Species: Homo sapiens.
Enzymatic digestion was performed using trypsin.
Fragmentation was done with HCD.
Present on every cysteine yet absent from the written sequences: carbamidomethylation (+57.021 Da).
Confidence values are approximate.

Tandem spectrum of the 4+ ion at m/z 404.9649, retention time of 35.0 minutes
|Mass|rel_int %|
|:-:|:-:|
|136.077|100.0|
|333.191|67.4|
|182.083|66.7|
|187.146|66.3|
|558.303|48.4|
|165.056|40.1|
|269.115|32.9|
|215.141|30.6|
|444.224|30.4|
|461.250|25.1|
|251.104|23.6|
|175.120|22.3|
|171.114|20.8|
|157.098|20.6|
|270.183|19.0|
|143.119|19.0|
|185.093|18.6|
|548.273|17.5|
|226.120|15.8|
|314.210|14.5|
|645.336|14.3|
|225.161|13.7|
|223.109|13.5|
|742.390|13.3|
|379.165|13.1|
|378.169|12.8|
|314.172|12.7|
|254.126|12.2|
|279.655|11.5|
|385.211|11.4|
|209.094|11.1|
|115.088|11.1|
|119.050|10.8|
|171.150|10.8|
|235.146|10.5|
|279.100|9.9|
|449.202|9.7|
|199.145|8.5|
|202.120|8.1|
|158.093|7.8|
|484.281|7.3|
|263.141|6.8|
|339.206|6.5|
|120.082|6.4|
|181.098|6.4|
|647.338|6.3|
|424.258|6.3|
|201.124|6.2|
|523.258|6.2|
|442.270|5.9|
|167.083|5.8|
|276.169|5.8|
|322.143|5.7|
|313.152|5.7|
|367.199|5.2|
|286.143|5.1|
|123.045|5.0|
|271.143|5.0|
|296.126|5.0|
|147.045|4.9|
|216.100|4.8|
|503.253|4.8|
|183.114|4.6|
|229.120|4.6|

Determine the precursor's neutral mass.
Taking the proton mass 1.00728 off the m/z and then multiplying by 4 gives 1615.830 Da.

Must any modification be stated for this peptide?
No, none to report.

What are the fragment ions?
175.120 [y1 +R] | 276.169 [y2 +T] | 333.191 [y3 +G] | 461.250 [y4 +Q] | 558.303 [y5 +P] | 279.655 [y5^2] | 645.336 [y6 +S] | 742.390 [y7 +P] | 171.114 [b2 +VA] | 270.183 [b3 +V] | 484.281 [b5 +VD] | 158.093 [y1-NH3] | 444.224 [y4-NH3] | 271.143 [y5-NH3^2] | 143.119 [a2] | 313.152 [int. SPQ] | 314.172 [int. VVD] | 378.169 [int. VDY] | 385.211 [int. AVVD] | 136.077 [imm. Y]

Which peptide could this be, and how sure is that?
VAVVDYVEPSPQGTR
Match probability: 99%

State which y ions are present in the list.
y1, y2, y3, y4, y5, y6 and y7.

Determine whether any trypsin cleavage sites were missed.
No missed cleavages.